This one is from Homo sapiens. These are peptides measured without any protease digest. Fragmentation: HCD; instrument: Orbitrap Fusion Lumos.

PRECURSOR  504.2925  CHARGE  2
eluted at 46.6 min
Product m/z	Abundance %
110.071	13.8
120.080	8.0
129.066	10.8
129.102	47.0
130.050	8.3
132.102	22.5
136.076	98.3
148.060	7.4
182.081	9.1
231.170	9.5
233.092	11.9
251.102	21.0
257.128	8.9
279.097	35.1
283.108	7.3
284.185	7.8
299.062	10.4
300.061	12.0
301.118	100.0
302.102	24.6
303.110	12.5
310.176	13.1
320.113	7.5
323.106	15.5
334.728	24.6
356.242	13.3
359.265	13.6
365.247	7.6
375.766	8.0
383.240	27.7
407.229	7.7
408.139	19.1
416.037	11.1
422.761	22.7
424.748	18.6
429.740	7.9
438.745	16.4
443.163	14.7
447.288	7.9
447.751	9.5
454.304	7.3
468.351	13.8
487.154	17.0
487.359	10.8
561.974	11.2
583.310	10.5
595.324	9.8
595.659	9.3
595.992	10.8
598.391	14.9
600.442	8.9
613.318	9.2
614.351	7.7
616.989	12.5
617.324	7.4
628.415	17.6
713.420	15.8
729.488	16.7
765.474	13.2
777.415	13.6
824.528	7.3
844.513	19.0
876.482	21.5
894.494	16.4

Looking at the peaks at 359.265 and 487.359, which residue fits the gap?
The step is 128.094; lysine (K) has residue mass 128.095 and matches it.

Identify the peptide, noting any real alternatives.
YDELKKVI [almost certain, 99%]

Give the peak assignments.
136.076,immonium Y
279.097,b2
422.761,y7 2+
132.102,y1
876.482,b7
251.102,a2
408.139,b3
844.513,y7
729.488,y6
438.745,b7 2+
777.415,b6
359.265,y3
356.242,y6-H2O 2+
487.359,y4
231.170,y2
600.442,y5
429.740,b7-H2O 2+
365.247,y6 2+